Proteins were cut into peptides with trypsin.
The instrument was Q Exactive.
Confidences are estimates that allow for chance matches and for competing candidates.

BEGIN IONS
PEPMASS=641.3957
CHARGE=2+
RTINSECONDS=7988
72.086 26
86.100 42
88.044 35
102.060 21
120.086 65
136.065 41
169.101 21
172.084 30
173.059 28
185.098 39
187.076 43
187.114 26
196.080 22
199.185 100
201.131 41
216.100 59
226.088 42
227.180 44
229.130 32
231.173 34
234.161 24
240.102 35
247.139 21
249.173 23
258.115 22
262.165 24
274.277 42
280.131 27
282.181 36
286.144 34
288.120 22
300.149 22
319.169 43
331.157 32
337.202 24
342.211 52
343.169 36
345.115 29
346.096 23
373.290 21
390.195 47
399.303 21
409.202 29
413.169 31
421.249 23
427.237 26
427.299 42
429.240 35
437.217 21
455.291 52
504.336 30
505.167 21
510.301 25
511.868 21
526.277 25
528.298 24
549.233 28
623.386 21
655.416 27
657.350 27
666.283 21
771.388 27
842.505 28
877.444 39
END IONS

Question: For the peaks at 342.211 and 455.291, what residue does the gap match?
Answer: Spacing 113.080 -> leucine or isoleucine (L/I), residue mass 113.084.

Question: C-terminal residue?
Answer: V, that is, valine.

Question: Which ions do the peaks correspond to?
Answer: 231.173 [y2] | 528.298 [y5] | 227.180 [b2] | 342.211 [b3] | 455.291 [b4] | 655.416 [b6] | 510.301 [y5-H2O] | 86.100 [a1] | 199.185 [a2] | 427.299 [a4] | 88.044 [imm D] | 102.060 [imm E]

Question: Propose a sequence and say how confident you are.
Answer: {"IIDIISVEPALV": 0.99}

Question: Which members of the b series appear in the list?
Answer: b2, b3, b4 and b6.

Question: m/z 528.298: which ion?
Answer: You are looking at y5 at m/z 528.298, which corresponds to the last 5 residues (EPALV), charge 1+.

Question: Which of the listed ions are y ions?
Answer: y2 and y5.

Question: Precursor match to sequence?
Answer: The m/z should be 641.3869 in theory, so the error is +13.8 ppm.